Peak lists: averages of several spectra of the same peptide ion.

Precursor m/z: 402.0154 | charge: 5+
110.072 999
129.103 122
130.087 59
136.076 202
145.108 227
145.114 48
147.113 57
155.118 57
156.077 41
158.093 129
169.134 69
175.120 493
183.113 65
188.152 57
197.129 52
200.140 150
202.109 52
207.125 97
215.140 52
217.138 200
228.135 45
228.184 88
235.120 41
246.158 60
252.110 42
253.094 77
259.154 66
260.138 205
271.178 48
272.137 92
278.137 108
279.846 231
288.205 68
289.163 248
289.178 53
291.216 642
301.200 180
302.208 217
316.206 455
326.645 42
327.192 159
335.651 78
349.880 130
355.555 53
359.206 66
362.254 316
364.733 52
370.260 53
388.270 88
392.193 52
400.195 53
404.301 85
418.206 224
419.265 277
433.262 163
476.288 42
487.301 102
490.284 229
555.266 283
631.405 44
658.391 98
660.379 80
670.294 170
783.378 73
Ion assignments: y1 at 175.120, y2 at 289.163, y3 at 418.206, y4 at 555.266, y4++ at 278.137, y5 at 670.294, y5++ at 335.651, y6 at 783.378, y6++ at 392.193, b1 at 260.138, b2 at 359.206, b3 at 631.405, b3++ at 316.206, b4++ at 364.733, b5++ at 433.262, b5+++ at 289.178, b6++ at 490.284, b6+++ at 327.192, y1-NH3 at 158.093, y2-NH3 at 272.137, y3-H2O at 400.195, y5-H2O++ at 326.645, b9-NH3++ at 660.379, internal NI-CO at 200.140, internal PH-CO at 207.125, internal NI at 228.135, internal PH at 235.120, internal HN at 252.110, internal DH at 253.094, internal K[iTRAQ4plex]P at 370.260, H immonium at 110.072, tag ion at 145.108
Likeliest peptide: [iTRAQ4plex]-DVK[iTRAQ4plex]PHNIMIDHENR
Conf.: 0.99
Other contenders: -
PTMs: an iTRAQ 4-plex tag on the N-terminus and an iTRAQ 4-plex tag on K3; Elemental formula: C80[13C]6H140N26[15N]2O25S; Monoisotopic mass: 2005.0407 Da; Backbone bonds with an ion: 12 of 13

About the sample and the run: Biological source: Plasmodium falciparum. The peptide ions were fragmented by HCD.